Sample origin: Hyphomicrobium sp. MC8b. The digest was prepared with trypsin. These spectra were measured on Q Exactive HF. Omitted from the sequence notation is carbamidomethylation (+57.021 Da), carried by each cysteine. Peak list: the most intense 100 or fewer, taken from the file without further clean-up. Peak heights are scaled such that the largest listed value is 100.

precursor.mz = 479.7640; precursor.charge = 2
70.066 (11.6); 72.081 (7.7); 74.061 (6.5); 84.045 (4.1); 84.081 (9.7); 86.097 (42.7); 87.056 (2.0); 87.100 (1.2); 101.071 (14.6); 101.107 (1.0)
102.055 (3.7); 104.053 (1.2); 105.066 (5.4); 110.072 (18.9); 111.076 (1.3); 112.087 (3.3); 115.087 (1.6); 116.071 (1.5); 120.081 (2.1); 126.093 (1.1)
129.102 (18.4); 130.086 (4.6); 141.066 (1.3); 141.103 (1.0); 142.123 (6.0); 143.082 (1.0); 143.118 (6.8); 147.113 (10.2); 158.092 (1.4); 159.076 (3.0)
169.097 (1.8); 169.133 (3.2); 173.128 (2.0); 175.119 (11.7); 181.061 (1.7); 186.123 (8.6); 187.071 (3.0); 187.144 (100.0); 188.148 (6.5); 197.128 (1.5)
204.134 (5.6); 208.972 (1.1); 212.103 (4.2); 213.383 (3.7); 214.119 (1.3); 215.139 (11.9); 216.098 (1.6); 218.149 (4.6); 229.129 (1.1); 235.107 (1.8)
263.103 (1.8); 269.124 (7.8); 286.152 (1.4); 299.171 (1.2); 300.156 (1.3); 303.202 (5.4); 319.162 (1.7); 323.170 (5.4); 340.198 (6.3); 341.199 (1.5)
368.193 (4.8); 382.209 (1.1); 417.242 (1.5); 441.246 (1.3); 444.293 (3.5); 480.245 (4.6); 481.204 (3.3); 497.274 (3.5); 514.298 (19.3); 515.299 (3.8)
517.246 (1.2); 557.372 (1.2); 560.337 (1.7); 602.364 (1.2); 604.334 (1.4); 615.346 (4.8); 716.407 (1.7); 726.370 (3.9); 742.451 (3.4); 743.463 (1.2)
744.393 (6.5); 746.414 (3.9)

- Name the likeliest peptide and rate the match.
  TIETPNGVK - 98%

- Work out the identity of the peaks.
  70.07	imm(P)
72.08	imm(V)
74.06	a1
84.05	imm(E-H2O)
84.08	imm(K-NH3)
86.10	imm(L/I)
87.06	imm(N)
87.10	imm(L/I) 13C
101.11	imm(K)
102.06	imm(E)
129.10	y1-H2O
130.09	y1-NH3
147.11	y1
187.14	a2
188.15	a2 13C
197.13	b2-H2O
212.10	internal PN
215.14	b2
269.12	internal PNG
299.17	y6-H2O 2+
303.20	y3
368.19	internal PNGV
417.24	y4
497.27	y5-NH3
514.30	y5
515.30	y5 13C
615.35	y6
744.39	y7

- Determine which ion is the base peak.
  The peak at m/z 187.144 is a2: the first 2 residues (TI), charge 1+, minus CO.